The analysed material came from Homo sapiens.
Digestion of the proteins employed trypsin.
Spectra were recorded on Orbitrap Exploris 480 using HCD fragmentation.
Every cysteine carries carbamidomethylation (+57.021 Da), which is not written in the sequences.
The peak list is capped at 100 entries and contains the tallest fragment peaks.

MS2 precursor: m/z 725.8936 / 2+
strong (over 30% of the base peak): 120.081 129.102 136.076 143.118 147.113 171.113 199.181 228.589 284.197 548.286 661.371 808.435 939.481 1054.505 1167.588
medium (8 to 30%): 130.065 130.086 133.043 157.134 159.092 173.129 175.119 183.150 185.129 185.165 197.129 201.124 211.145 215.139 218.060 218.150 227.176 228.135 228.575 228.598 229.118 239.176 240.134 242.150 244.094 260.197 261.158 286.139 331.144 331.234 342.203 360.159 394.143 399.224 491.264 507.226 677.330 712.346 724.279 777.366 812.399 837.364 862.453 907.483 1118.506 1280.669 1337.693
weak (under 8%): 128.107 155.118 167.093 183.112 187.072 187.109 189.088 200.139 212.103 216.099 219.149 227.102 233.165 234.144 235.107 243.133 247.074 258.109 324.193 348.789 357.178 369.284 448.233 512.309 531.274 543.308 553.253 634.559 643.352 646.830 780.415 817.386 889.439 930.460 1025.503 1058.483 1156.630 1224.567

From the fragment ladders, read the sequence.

With m/z 725.8936 and charge 2+, the precursor has a neutral mass of 1449.773 Da.

The y-ion series, read from the C-terminus, with a start of 19.018 (water plus a proton):
y1 147.113: +128.095 = K
y2 218.150: +71.037 = A
y3 331.234: +113.084 = L/I
y4 491.264: +160.030 = C(+57.02)
y5 548.286: +57.022 = G
y6 661.371: +113.085 = L/I
y7 808.435: +147.064 = F
y8 939.481: +131.046 = M
y9 1054.505: +115.024 = D
y10 1167.588: +113.083 = L/I
y11 1280.669: +113.081 = L/I
y12 1337.693: +57.024 = G
Remaining mass between the last y ion and MH+: 113.09 = L/I

b ladder, read from the N-terminal end, beginning with a proton (1.007):
b2 171.113: +170.106 = a gap that may be A + V, or G + L/I (this step gives no order)
b3 284.197: +113.084 = L/I
b5 512.309: +228.112 = a gap that may be D + L/I, or E + V, or M + P (this step gives no order)
b6 643.352: +131.043 = M

The spectrum is assigned to LGILDMFLGCIAK, calculated mass 1449.772 Da. Caveat: nothing in these steps tells L from I.

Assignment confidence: 0.99
Ions assigned:
  120.081 immonium F
  129.102 y1-H2O
  130.086 y1-NH3
  133.043 immonium C(cam)
  143.118 a2
  147.113 y1
  157.134 IA-CO internal
  171.113 b2
  185.129 IA internal
  199.181 IL-CO internal
  200.139 y2-H2O
  201.124 y2-NH3
  218.060 GC internal
  218.150 y2
  227.176 IL internal
  229.118 LD internal
  233.165 FL-CO internal
  247.074 DM internal
  261.158 FL internal
  284.197 b3
  331.144 LGC internal
  331.234 y3
  342.203 ILD internal
  360.159 LDM internal
  394.143 DMF internal
  399.224 GILD internal
  491.264 y4
  507.226 LDMF internal
  512.309 b5
  548.286 y5
  643.352 b6
  661.371 y6
  808.435 y7
  939.481 y8
  1054.505 y9
  1167.588 y10
  1280.669 y11
  1337.693 y12